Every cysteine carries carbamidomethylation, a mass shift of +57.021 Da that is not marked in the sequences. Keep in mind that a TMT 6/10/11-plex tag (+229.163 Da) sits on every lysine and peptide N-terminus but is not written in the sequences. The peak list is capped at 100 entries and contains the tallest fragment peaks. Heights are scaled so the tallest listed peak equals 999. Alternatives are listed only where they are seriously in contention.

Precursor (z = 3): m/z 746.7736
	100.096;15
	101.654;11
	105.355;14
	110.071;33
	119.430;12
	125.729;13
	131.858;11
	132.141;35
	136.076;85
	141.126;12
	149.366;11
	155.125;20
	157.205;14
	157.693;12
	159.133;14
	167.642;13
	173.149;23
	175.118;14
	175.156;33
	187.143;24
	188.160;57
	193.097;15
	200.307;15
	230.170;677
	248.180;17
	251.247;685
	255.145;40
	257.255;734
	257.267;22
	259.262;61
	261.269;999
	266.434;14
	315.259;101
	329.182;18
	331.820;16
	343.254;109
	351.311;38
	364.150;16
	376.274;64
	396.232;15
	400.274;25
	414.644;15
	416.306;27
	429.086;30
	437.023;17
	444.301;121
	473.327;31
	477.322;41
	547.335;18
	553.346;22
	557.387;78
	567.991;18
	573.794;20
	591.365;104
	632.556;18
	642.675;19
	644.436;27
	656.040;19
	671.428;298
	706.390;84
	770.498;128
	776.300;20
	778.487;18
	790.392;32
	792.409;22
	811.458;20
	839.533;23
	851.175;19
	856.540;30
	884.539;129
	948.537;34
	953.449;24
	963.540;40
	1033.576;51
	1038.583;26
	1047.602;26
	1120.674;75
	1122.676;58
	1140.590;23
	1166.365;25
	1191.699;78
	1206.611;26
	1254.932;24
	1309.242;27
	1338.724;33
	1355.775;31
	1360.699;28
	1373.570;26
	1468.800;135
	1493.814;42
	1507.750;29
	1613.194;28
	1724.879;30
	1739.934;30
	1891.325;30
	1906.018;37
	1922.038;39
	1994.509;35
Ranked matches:
#1 LTLNVNYAGKDNTK (confidence 99%)
Modified residues: only the fixed ones
Molecular formula: C91[13C]12H171N22[15N]3O29
Calculated monoisotopic mass: 2237.2988 Da
Precursor mass error: +0.1 ppm
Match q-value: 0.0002
Organism: Mytilus galloprovincialis
Neutral mass: 2237.299 Da
Matched peaks:
136.076  imm. Y
230.170  whole tag
315.259  a1
329.182  internal TLN
343.254  b1
376.274  y1
416.306  a2
444.301  b2
477.322  y2
557.387  b3
591.365  y3
671.428  b4
706.390  y4
770.498  b5
856.540  a6
884.539  b6
948.537  y13 2+
1047.602  b7
1120.674  y6
1191.699  y7
1468.800  y9

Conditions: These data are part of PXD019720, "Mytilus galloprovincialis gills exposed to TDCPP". The specimen is from Mytilus galloprovincialis. Sample details: run type: fraction series; material: gills; mixed conditions: control, solvent control (acetone) and TDCPP 10 µg/L at 7 and 28 days; extract: high pH reversed-phase peptide fraction; fraction: fraction 7. Cleavage enzyme: trypsin. MS instrument: LTQ Orbitrap Elite.